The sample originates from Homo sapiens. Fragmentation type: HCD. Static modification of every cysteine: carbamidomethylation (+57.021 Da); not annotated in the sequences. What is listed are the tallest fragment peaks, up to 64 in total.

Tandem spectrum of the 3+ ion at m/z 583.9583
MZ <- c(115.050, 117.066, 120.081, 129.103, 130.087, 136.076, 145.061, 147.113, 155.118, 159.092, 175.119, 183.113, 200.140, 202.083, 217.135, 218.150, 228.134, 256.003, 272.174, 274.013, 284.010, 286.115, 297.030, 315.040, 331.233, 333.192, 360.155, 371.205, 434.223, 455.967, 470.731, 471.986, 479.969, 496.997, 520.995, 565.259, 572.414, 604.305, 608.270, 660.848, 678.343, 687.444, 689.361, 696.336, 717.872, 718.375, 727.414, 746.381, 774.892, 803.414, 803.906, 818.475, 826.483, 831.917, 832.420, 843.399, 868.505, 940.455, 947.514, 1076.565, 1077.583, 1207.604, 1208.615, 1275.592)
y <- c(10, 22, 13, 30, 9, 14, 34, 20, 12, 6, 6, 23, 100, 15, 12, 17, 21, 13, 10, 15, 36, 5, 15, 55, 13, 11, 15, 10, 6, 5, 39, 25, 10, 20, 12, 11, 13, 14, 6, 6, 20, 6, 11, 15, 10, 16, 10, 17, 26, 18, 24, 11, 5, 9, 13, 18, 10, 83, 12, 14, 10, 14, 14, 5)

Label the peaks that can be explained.
117.07 = a2 | 129.10 = y1-H2O | 130.09 = y1-NH3 | 145.06 = b2 | 147.11 = y1 | 200.14 = y2-H2O | 202.08 = b3 | 218.15 = y2 | 228.13 = internal GGL | 331.23 = y3 | 572.41 = y5 | 604.31 = y10²⁺ | 660.85 = y11²⁺ | 687.44 = y6 | 689.36 = y12²⁺ | 717.87 = y13²⁺ | 718.38 = y13²⁺ isotope | 746.38 = y14²⁺ | 774.89 = y15²⁺ | 803.41 = y16²⁺ | 818.48 = y7 | 831.92 = y17²⁺ | 832.42 = y17²⁺ isotope | 947.51 = y8 | 1076.57 = y9 | 1207.60 = y10 | 1208.62 = y10 isotope

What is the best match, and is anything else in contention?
{"SGGGGGGLMEEMN[Deamidated]KLLAK": "99%"}

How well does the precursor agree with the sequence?
Theoretical m/z 583.9552; mass error +5.3 ppm.